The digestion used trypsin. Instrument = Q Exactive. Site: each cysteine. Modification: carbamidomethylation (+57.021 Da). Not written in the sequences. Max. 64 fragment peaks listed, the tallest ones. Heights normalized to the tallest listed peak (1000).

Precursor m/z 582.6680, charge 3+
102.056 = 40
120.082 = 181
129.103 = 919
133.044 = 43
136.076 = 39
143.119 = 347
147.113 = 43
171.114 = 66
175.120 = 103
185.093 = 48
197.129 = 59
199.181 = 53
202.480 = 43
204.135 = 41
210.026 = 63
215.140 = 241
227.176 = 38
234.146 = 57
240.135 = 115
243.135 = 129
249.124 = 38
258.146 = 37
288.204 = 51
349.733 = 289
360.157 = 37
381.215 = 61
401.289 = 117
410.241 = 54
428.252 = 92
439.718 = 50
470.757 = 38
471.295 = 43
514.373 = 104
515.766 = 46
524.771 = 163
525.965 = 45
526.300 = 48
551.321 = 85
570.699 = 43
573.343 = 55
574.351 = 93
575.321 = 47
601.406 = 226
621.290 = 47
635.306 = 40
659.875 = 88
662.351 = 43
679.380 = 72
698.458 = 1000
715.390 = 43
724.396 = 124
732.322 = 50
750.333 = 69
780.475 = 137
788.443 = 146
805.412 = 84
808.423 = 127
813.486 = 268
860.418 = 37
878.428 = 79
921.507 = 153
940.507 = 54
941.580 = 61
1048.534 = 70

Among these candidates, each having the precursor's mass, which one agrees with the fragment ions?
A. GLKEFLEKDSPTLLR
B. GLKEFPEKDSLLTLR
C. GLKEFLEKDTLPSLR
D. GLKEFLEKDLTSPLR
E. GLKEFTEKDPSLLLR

Answer E: GLKEFTEKDPSLLLR. b and y ions with a match: 9 for A, 9 for B, 8 for C, 9 for D and 19 for E.

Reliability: 0.99
Fragment ions: 102.06 [Imm-E]; 120.08 [Imm-F]; 143.12 [a2+]; 171.11 [b2+]; 175.12 [y1+]; 185.09 [internal PS]; 199.18 [internal LL-CO]; 227.18 [internal LL]; 240.14 [internal KE-H2O]; 249.12 [internal FT]; 258.15 [internal KE]; 288.20 [y2+]; 349.73 [y6++]; 401.29 [y3+]; 410.24 [b4-H2O+]; 428.25 [b4+]; 471.30 [y8++]; 514.37 [y4+]; 515.77 [b9-H2O++]; 524.77 [b9++]; 525.97 [y13+++]; 526.30 [y13+++ M+1]; 575.32 [b5+]; 601.41 [y5+]; 659.88 [y11++]; 698.46 [y6+]; 715.39 [y12-H2O++]; 724.40 [y12++]; 788.44 [y13++]; 805.41 [b7+]; 813.49 [y7+]; 941.58 [y8+]; 1048.53 [b9+]